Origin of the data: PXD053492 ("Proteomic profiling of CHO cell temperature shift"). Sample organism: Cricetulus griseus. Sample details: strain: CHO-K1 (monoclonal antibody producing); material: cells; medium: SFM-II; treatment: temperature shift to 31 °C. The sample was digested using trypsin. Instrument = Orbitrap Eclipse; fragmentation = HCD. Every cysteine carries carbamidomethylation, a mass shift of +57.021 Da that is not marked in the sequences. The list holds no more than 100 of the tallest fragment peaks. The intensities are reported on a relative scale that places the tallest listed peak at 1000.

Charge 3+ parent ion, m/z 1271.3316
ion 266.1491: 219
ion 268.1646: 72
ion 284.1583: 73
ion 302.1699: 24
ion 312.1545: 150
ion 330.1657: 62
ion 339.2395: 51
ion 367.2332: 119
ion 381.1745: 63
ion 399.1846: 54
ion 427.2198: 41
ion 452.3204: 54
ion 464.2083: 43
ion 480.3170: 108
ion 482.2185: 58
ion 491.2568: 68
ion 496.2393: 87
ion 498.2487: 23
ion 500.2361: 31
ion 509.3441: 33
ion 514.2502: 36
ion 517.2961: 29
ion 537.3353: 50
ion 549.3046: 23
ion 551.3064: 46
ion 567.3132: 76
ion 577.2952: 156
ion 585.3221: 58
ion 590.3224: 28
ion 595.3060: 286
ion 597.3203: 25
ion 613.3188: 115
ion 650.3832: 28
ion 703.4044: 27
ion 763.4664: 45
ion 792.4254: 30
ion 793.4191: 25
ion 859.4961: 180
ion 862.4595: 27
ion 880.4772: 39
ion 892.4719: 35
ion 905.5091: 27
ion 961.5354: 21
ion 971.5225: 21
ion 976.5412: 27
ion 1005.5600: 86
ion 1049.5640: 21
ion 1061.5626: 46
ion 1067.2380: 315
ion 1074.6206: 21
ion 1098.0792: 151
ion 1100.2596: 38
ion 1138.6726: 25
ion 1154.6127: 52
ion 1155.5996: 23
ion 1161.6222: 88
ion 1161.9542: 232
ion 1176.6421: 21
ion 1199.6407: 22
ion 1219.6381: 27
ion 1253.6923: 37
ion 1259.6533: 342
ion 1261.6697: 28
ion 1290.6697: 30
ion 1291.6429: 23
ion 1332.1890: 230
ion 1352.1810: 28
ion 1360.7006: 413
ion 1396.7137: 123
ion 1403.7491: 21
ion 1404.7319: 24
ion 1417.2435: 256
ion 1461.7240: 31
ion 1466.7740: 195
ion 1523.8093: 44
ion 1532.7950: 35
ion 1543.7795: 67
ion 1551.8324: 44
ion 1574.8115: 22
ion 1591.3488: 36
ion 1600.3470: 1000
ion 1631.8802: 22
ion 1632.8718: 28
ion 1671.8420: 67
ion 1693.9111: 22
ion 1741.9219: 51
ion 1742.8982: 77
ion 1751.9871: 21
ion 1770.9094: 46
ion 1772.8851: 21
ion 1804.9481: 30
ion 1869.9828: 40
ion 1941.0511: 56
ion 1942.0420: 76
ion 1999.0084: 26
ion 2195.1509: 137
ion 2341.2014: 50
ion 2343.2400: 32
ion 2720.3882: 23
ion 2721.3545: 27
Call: DTLPSVPGIVLGPEELPVEVVQFHPTSDGVLVSTAGR
Assignment confidence: 99%
Mods: none
Chemical formula: C171H275N43O55
Mass error: -8.2 ppm
Cleavages seen: 24 of 36
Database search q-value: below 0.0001
Order not shown by the fragments: D1-L3, G8-I9, P13-E15, P25-T26, S27-D28, G29-V30, S33-R37
Fragment assignments: 1600.3470 y31 2+, 1360.7006 y26 2+, 1259.6533 y13, 595.3060 b6-H2O, 1417.2435 y27 2+, 1161.9542 y34 3+ M+1, 1332.1890 y25 2+, 266.1491 internal PSV-H2O, 1466.7740 y28 2+, 859.4961 y9, 1098.0792 y21 2+, 312.1545 b3-H2O, 2195.1509 y21, 1396.7137 y14, 367.2332 internal VPGI, 613.3188 b6, 480.3170 internal PGIVL, 1161.6222 y34 3+, 496.2393 b5-H2O, 284.1583 internal PSV, 268.1646 internal PGI, 491.2568 y5, 1671.8420 y16, 1543.7795 y15, 330.1657 b3, 585.3221 a6, 1154.6127 y22 2+, 1741.9219 y34 2+, 537.3353 internal PGIVLG, 1770.9094 y17, 1061.5626 y11, 1551.8324 y30 2+, 427.2198 b4, 1869.9828 y18, 880.4772 b9, 514.2502 b5, 1591.3488 y31-H2O 2+, 590.3224 y6, 1352.1810 y26-NH3 2+, 862.4595 b9-H2O, 703.4044 y7, 1999.0084 y19, 302.1699 a3, 2720.3882 y26, 1049.5640 y20 2+, 961.5354 b10-H2O, 1074.6206 b11-H2O
Apparently also in the isolation window: MLVVLLQANRDPDTAIDDAQVELDAQALFQAGELK [z=3] - 517.2961 y5, 792.4254 y7, 905.5091 y8, 976.5412 y9, 1138.6726 b10, 1290.6697 y12, 1403.7491 y13, 1532.7950 y14